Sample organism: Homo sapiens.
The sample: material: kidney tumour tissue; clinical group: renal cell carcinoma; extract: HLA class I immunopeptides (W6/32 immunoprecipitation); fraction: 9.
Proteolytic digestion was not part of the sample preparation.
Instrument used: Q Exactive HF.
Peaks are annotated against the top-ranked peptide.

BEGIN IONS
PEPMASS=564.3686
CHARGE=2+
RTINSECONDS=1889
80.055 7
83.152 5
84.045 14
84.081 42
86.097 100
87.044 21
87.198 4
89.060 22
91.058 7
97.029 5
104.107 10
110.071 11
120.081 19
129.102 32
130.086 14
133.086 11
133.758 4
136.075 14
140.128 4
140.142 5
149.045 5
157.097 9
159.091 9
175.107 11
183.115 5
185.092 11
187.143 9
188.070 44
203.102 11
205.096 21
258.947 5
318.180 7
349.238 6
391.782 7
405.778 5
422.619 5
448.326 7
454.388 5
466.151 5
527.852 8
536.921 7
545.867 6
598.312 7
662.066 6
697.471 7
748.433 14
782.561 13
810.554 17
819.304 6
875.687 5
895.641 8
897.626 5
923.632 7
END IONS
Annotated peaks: {"84.081": "Imm-K-NH3", "86.097": "Imm-L/I", "159.091": "Imm-W", "205.096": "y1", "318.180": "y2", "349.238": "b6^2", "405.778": "b7^2", "697.471": "b6", "782.561": "a7", "810.554": "b7", "895.641": "a8", "923.632": "b8"}
Top candidate: KVTRIVLLW
Certainty: 90%
Could also be: n/a
Modified residues: none | Elemental formula: C55H94N14O11 | Calculated monoisotopic mass: 1126.7226 Da | Precursor error: -0.0 ppm | From protein: Rap guanine nucleotide exchange factor 6 (RAPGEF6, Q8TEU7) | Location: 473-481